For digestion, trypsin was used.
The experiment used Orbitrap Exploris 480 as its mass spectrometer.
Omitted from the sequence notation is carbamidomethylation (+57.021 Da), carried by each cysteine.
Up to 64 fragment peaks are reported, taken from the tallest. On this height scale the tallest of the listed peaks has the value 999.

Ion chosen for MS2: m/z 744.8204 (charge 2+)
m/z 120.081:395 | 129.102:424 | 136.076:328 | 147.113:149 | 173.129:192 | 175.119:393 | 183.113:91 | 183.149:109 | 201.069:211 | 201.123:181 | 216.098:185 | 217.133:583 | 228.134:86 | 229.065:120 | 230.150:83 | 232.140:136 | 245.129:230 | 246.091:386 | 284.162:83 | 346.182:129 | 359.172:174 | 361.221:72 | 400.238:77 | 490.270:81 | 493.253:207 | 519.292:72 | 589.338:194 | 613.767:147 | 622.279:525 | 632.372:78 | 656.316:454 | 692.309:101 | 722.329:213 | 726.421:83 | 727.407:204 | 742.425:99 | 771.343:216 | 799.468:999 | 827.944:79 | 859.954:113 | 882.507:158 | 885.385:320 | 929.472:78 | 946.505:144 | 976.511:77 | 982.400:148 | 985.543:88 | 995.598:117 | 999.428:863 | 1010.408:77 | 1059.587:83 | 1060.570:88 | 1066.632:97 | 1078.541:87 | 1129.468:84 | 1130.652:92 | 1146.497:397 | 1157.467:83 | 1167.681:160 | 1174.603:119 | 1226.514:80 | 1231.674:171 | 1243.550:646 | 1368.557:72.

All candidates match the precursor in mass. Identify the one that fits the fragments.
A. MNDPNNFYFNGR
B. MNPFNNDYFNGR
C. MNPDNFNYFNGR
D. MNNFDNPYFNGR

Option B. How many b and y ions match? 8 for A, 12 for B, 9 for C and 8 for D.

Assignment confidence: 0.99
Marked peaks:
  175.119 y(1)
  232.140 y(2)
  346.182 y(3)
  493.253 y(4)
  656.316 y(5)
  771.343 y(6)
  885.385 y(7)
  999.428 y(8)
  1146.497 y(9)
  1243.550 y(10)
  622.279 y(10)(2+)
  246.091 b(2)
  982.400 y(8)-NH3
  1129.468 y(9)-NH3
  1226.514 y(10)-NH3
  613.767 y(10)-NH3(2+)
  229.065 b(2)-NH3
  217.133 int. PF-CO
  245.129 int. PF
  359.172 int. NPF
  120.081 F immonium
  136.076 Y immonium
Likely co-fragmented peptide: ISTNVEETKTALM[+15.9949]PIVESVR, 3+, precursor 745.06. Ions: b(2) 201.123, y(3) 361.221, y(7) 799.468, y(8) 946.505, y(9) 1059.587, b(11) 1174.603, y(11) 1231.674